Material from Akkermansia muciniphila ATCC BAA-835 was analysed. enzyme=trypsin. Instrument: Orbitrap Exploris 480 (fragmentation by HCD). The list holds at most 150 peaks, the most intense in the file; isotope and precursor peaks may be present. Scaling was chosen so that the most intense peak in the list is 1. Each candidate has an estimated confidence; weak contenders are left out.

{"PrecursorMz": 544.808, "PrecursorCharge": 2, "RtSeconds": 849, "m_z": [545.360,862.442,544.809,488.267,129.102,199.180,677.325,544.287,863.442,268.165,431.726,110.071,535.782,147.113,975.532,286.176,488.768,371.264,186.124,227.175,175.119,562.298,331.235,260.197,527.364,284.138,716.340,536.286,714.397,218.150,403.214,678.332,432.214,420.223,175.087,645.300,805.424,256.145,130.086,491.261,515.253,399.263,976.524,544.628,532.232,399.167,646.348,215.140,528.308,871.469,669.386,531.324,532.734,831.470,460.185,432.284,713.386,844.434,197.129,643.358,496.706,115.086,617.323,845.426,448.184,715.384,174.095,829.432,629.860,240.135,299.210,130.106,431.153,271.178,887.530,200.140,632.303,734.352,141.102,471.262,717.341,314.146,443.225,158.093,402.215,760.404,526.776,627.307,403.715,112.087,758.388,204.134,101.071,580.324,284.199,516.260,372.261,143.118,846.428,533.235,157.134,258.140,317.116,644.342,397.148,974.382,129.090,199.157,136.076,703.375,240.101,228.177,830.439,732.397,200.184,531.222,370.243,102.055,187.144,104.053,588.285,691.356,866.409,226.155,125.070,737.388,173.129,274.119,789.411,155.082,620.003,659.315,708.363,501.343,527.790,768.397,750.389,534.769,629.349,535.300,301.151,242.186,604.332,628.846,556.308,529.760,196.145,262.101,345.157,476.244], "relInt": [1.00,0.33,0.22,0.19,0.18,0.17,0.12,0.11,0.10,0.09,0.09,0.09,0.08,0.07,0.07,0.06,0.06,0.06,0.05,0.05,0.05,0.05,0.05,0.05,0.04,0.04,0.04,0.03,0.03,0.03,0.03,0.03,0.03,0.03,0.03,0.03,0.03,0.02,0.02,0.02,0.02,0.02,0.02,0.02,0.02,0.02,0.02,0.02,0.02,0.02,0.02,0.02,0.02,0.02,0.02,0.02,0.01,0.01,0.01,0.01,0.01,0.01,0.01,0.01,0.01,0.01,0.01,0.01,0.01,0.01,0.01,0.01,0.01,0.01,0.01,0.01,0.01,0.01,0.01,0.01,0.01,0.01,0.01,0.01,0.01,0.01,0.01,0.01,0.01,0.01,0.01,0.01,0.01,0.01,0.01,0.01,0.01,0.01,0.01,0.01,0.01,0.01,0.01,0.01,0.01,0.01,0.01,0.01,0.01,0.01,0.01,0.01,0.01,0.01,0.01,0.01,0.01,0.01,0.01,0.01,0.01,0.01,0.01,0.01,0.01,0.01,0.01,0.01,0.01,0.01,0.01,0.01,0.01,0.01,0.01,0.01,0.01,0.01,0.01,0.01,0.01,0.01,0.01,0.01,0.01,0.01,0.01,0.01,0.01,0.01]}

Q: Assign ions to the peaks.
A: y1 +K = 147.113; y2 +A = 218.150; y4 +SW = 491.261; y5 +A = 562.298; y6 +D = 677.325; y7 +K = 805.424; y7^2 = 403.214; y8 +G = 862.442; y8^2 = 431.726; y9 +L = 975.532; y9^2 = 488.267; b2 +IL = 227.175; b3 +G = 284.199; b8 = 871.469; y1-H2O = 129.102; y1-NH3 = 130.086; y2-H2O = 200.140; y6-H2O = 659.315; y8-H2O = 844.434; a2 = 199.180; p^2 = 544.809; internal GK = 186.124; internal SW = 274.119; internal LGK = 299.210; internal GKD = 301.151; internal ASW = 345.157; internal DASW = 460.185; y1-H2O iso1 = 130.106; a2 iso1 = 200.184; b2 iso1 = 228.177; y7^2 iso1 = 403.715; y9^2 iso1 = 488.768; y6 iso1 = 678.332; y8 iso1 = 863.442

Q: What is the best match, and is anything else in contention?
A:
1. ILGKDASWAK: 0.99

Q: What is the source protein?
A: Glycosyl hydrolase (AMLFYP55_01503, A0A6N2VFD7), residues 569 to 578; the same sequence is also encoded elsewhere (other genes: 1).